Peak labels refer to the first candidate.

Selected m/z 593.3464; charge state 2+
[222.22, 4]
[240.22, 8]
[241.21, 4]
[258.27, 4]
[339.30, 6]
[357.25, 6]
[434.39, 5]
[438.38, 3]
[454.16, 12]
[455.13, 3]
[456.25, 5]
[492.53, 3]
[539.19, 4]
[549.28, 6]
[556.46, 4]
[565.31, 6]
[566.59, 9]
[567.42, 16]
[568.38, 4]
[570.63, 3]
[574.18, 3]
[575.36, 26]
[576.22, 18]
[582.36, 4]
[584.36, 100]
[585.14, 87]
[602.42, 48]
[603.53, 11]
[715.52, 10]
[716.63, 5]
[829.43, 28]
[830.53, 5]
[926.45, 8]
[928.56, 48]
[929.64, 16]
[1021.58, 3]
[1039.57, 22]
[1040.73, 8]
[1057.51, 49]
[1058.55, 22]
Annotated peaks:
434.39 → y4+
602.42 → y6+
715.52 → y7+
829.43 → y8+
928.56 → y9+
1057.51 → y10+
258.27 → b2+
357.25 → b3+
926.45 → b9+
1039.57 → b10+
240.22 → b2-H2O+
339.30 → b3-H2O+
454.16 → b4-NH3+
567.42 → b5-NH3+
1021.58 → b10-H2O+
455.13 → b4-NH3+ isotope
568.38 → b5-NH3+ isotope
603.53 → y6+ isotope
716.63 → y7+ isotope
830.53 → y8+ isotope
929.64 → y9+ isotope
1040.73 → b10+ isotope
1058.55 → y10+ isotope
Best hit: KEVNIPASSLK - 0.99
Modifications: none
Monoisotopic mass: 1184.6765 Da
Mass error: +1.5 ppm
Matched intensity: 54%
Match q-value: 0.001
Measured neutral mass: 1184.678 Da
Order taken from the database: P6-A7

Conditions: Species in the dataset: Bathymodiolus thermophilus and Bathymodiolus azoricus. Experimental condition: material: gill tissue. For digestion, trypsin was used. Low-resolution MS/MS; allow 0.5 m/z on fragment masses.